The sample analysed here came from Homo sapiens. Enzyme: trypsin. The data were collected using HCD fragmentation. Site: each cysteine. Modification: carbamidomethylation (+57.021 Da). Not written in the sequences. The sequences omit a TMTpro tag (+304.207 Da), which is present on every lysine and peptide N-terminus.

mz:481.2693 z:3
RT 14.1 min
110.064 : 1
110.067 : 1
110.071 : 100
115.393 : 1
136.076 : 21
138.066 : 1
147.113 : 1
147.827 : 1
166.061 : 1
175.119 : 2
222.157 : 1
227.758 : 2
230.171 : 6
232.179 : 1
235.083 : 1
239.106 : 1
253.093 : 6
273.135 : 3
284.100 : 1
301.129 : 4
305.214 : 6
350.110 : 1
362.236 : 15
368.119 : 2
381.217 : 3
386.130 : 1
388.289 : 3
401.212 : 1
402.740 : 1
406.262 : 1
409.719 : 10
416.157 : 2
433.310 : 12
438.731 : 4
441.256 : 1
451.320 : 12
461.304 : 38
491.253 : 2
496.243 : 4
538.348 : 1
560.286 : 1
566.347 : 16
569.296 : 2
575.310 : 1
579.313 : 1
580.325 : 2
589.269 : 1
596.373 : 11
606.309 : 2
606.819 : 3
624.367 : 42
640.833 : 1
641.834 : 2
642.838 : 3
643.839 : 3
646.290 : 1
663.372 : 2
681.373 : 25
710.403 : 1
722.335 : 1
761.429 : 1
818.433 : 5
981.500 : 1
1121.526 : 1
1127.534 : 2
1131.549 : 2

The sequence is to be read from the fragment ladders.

From precursor m/z 481.2693 and charge 3+, the neutral mass comes to 1440.786 Da.

y ladder from the C-terminus, baseline water + proton = 19.018:
y1 451.320: +432.302 = K(+304.21)
y2 566.347: +115.027 = D
y3 681.373: +115.026 = D
y4 818.433: +137.060 = H
y5 981.500: +163.067 = Y
Step from the last y ion to MH+: 460.29 = a gap, perhaps R, or G + V, after taking off the terminal +304.21

b series, reading in from the N-terminus, initial value a proton (1.007):
b1 362.236: +361.229 = G with the terminal +304.21
b2 461.304: +99.068 = V
b3 624.367: +163.063 = Y
b4 761.429: +137.062 = H
Mass difference, last b ion to MH+ minus H2O: 662.35 = an unresolved gap

The sequence assigned to this spectrum is GVYHDDK, and its computed mass is 1440.786 Da.

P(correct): 0.99
Peaks accounted for: 451.32 (y1 +K), 566.35 (y2 +D), 681.37 (y3 +D), 818.43 (y4 +H), 409.72 (y4++), 981.50 (y5 +Y), 491.25 (y5++), 362.24 (b1 +G), 461.30 (b2 +V), 624.37 (b3 +Y), 761.43 (b4 +H), 381.22 (b4++), 438.73 (b5++ +D), 496.24 (b6++ +D), 433.31 (a2), 596.37 (a3), 253.09 (internal HD), 273.14 (internal YH-CO), 301.13 (internal YH), 368.12 (internal HDD), 416.16 (internal YHD), 110.07 (imm(H)), 136.08 (imm(Y)), 305.21 (intact tag)